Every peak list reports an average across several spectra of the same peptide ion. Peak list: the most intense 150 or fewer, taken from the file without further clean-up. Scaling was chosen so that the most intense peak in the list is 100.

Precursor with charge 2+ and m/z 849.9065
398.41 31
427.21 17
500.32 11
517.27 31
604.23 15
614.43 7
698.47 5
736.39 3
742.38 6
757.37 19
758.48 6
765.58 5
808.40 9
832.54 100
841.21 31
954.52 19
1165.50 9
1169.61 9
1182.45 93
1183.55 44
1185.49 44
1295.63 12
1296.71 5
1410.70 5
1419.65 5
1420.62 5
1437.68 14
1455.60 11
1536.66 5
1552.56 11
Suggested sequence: TSTNINNVNNLSS[+79.9663]IK
Assignment confidence: 70%
Other contenders: TSTNINNVNNLS[+79.9663]SIK - 30%
The peaks do not settle the modification site.
Matched peaks, assuming the first: {"427.21": "y_3", "500.32": "b_5-NH3", "517.27": "b_5", "614.43": "b_6-NH3", "757.37": "y_7-H3PO4", "758.48": "y_7-H3PO4 M+1", "841.21": "parent-H2O 2+", "954.52": "y_8", "1165.50": "y_10-NH3", "1182.45": "y_10", "1183.55": "y_10 M+1", "1185.49": "b_11", "1295.63": "y_11", "1296.71": "y_11 M+1", "1552.56": "b_14"}

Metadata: The sample was prepared from Plasmodium falciparum. MS2 fragmentation method: CID. Fragments were measured at unit resolution, so match them within 0.5 m/z.